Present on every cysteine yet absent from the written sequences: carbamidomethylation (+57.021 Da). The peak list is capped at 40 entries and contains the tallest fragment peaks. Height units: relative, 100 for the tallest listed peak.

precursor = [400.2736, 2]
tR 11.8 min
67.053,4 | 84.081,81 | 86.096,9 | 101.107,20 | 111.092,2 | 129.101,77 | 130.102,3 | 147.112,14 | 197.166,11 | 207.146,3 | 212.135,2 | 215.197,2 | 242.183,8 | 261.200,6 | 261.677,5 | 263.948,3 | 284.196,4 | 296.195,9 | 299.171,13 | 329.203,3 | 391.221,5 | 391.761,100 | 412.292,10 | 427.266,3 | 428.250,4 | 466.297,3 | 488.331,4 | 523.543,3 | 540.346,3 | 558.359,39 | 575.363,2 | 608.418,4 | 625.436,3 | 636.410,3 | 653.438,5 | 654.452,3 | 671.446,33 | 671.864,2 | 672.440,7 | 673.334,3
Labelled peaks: 147.112 (y1 +K); 558.359 (y5); 671.446 (y6 +L); 242.183 (b2 +KL); 412.292 (b4 +AV); 540.346 (b5 +Q); 653.438 (b6 +L); 129.101 (y1-H2O); 296.195 (b3-NH3); 261.677 (b5-H2O²⁺); 636.410 (b6-NH3); 101.107 (a1); 625.436 (a6); 391.761 (precursor-NH3²⁺); 284.196 (int LAV); 299.171 (int AVQ); 84.081 (imm K-NH3); 86.096 (imm L/I)
Leading candidate: KLAVQLK
Chance of being right: 80%
Competing matches: KILQGIK, 15%
Precursor neutral mass: 798.533 Da

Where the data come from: The digesting enzyme was trypsin. Fragmentation used: CID.